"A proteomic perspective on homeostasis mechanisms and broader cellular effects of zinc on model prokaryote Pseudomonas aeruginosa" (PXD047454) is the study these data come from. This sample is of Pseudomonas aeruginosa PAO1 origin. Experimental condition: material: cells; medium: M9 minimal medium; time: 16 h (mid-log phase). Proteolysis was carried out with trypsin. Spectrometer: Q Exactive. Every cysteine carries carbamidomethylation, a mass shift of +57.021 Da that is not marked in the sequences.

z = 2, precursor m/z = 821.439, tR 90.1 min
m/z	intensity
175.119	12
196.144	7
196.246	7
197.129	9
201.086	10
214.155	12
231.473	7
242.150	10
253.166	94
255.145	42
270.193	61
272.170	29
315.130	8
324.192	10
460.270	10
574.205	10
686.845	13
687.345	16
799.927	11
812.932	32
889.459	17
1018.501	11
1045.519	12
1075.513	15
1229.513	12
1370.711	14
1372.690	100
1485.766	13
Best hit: LRPSLGETSGIVCPR
Estimated confidence: good
Close rivals: none found
Chemical formula: C69H120N22O22S
Theoretical neutral mass: 1640.8668 Da
Explained intensity: 75%
Bonds covered: 6 of 14
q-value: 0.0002
Source protein: Ribonuclease E (rne, Q9HZM8)
Protein's organism: Pseudomonas aeruginosa
Order not shown by the fragments: L1-R2, P3-L5, T8-C13
Assignments:
175.119	12	y1+
196.144	7	?
196.246	7	?
197.129	9	?
201.086	10	?
214.155	12	?
231.473	7	?
242.150	10	?
253.166	94	b2-NH3+
255.145	42	y2-NH3+
270.193	61	b2+
272.170	29	y2+
315.130	8	?
324.192	10	?
460.270	10	?
574.205	10	?
686.845	13	y13++
687.345	16	y13++ isotope
799.927	11	?
812.932	32	parent-NH3++
889.459	17	y8+
1018.501	11	y9+
1045.519	12	?
1075.513	15	y10+
1229.513	12	?
1370.711	14	b13+
1372.690	100	y13+
1485.766	13	?